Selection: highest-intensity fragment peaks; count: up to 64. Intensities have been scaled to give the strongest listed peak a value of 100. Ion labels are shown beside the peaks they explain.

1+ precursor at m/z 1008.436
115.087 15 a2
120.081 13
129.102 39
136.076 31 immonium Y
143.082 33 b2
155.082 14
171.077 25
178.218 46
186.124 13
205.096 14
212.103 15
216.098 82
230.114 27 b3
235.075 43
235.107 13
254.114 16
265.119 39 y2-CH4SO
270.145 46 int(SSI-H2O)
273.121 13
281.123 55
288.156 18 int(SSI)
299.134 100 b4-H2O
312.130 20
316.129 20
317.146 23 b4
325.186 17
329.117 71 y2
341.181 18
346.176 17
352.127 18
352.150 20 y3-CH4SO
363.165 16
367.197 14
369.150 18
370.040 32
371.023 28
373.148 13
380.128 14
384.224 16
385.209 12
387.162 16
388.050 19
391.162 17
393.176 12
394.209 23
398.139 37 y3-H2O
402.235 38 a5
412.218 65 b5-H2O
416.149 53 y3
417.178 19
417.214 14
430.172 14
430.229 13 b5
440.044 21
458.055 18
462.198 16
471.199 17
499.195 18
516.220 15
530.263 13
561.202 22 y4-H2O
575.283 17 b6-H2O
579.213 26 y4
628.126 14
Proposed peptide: AASSIYSM[Oxidation]Y, 0.99
Modified residues: oxidation on M8
Monoisotopic mass: 1007.4270 Da
Matched intensity: 42%
Cleavages seen: 6 of 8
Protein match: Apoptosis-stimulating of p53 protein 2 (TP53BP2, Q13625)
Position in protein: 605-613
Stretches of unproven order: M8-Y9

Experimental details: Sample organism: Homo sapiens. Sample conditions: extract: HLA-I bound peptides (immunoprecipitation). Protease digestion: not performed. These are HCD spectra acquired on Orbitrap Fusion Lumos.